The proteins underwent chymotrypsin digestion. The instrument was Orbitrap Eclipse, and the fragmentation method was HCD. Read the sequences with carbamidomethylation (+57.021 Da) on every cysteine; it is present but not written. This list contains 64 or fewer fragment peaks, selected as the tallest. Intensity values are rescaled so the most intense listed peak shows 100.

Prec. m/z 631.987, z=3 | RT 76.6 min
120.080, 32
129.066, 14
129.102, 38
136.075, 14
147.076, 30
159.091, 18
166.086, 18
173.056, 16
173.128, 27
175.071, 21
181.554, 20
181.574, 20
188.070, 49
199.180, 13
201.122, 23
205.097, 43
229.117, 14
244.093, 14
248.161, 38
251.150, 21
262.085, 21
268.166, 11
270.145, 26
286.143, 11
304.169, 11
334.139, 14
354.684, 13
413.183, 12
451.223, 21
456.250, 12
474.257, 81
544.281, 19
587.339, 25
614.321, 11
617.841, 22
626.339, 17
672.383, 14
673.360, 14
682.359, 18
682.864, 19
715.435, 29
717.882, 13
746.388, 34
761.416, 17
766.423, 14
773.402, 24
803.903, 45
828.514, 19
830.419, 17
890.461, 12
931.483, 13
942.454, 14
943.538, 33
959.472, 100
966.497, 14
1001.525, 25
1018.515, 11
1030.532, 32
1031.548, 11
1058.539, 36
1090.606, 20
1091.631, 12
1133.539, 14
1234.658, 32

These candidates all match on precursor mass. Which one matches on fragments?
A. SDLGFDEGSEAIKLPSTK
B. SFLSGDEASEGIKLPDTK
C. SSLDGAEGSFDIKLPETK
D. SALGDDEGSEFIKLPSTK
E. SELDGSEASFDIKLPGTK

C, which is SSLDGAEGSFDIKLPETK. Totals of matched b and y ions: 1 for A, 2 for B, 14 for C, 1 for D and 1 for E.

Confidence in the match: 0.99
Fragment matches:
- y2, 248.161
- y4, 474.257
- y5, 587.339
- y6, 715.435
- y7, 828.514
- y8, 943.538
- y9, 1090.606
- y11, 1234.658
- y11²⁺, 617.841
- y12²⁺, 682.359
- y13²⁺, 717.882
- y14²⁺, 746.388
- y15²⁺, 803.903
- b2, 175.071
- y1-H2O, 129.102
- y4-H2O, 456.250
- y4-NH3²⁺, 229.117
- y12-H2O²⁺, 673.360
- b3-H2O, 270.145
- a2, 147.076
- internal DGA, 244.093
- F immonium, 120.080
- y12²⁺ 13C, 682.864